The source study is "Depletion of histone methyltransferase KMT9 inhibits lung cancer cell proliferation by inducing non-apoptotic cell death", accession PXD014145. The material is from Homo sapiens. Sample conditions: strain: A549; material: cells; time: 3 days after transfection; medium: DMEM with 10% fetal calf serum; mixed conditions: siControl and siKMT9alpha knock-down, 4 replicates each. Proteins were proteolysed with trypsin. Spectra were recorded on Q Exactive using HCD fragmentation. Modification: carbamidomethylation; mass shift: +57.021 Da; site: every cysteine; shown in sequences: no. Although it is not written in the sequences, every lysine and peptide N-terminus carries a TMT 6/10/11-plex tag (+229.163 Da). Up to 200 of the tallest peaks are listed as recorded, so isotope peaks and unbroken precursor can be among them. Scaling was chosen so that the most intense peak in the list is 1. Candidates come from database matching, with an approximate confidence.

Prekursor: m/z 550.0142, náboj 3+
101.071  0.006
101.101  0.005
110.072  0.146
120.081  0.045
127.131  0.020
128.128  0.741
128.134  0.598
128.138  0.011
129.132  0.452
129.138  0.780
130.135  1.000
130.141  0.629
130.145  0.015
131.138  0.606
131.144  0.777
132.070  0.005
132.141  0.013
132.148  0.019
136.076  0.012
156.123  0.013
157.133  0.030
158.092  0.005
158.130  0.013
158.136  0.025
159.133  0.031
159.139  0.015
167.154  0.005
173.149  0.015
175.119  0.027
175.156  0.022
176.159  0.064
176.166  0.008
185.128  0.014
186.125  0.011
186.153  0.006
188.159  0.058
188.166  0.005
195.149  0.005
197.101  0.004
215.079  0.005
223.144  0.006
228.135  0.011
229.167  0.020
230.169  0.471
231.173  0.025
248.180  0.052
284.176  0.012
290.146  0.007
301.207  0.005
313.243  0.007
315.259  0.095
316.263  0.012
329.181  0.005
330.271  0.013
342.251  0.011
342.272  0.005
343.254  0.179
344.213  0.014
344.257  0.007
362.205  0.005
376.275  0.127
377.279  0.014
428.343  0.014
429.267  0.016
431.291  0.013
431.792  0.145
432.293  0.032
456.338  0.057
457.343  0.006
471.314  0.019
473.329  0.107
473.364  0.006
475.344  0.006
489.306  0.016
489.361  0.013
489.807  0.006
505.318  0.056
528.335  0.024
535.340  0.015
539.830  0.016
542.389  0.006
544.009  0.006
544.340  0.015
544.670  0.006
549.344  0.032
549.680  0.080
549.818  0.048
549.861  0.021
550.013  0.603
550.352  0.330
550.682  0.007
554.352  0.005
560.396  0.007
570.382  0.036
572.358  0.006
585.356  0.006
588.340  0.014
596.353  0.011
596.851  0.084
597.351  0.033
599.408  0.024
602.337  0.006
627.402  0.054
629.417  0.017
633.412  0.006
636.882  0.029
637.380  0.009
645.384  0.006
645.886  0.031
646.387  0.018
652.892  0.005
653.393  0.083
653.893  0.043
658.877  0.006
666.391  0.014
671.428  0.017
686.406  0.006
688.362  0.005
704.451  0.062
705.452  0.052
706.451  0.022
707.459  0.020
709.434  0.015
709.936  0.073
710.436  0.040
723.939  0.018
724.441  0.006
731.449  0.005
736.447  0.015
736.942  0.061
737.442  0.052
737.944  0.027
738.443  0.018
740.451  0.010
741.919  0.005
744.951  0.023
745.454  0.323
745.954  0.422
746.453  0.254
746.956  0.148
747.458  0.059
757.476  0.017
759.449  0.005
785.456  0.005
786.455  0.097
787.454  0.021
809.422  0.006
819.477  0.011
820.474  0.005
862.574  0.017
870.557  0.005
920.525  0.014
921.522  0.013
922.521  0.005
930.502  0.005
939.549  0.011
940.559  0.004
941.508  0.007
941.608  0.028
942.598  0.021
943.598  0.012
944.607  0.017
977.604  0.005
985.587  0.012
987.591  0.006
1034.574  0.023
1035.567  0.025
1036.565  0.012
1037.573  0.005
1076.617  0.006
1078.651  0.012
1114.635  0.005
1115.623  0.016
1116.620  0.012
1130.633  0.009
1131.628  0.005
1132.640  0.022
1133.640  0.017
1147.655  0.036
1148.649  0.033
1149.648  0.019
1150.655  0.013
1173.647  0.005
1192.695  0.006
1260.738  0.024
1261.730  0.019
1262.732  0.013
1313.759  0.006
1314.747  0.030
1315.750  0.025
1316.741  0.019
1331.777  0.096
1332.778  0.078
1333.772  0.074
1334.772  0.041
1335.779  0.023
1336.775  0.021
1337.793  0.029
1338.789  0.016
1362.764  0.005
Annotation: y1 +K 376.275; y2 +E 505.318; y3 +K 862.574; y3^2+ 431.792; y4 +D 977.604; y4^2+ 489.306; y5 +T 1078.651; y5^2+ 539.830; y6 +N 1192.695; y6^2+ 596.851; y7^2+ +I 653.393; b1 +L 343.254; b2 +I 456.338; b3 +N 570.382; b4 +T 671.428; b5 +D 786.455; b6^2+ +K 572.358; b7^2+ +E 636.882; y6-NH3^2+ 588.340; a1 315.259; a2 428.343; a3 542.389; precursor-H2O^3+ 544.009; precursor-NH3^3+ 544.340; precursor^3+ 550.013; internal-INT 329.181; internal-DKE 602.337; whole tag 230.169; reporter ion 127.131; reporter ion 128.128; reporter ion 128.134; reporter ion 128.138; reporter ion 129.132; reporter ion 129.138; reporter ion 130.135; reporter ion 130.141; reporter ion 130.145; reporter ion 131.138; reporter ion 131.144; reporter ion isotope 132.141; reporter ion isotope 132.148; whole tag isotope 231.173; a1 isotope 316.263; b1 isotope 344.257; y1 isotope 377.279; y3^2+ isotope 432.293; b2 isotope 457.343; y4^2+ isotope 489.807; precursor-NH3^3+ isotope 544.670; precursor^3+ isotope 550.352; precursor^3+ 2nd isotope 550.682; y6^2+ isotope 597.351; b7^2+ isotope 637.380; y7^2+ isotope 653.893; b5 isotope 787.454
Proposed sequence: LINTDKEK (99%)
Modified residues: only the fixed ones
Chemical formula: C65[13C]12H133N14[15N]3O21
Bond coverage: 7 of 7
Species: Homo sapiens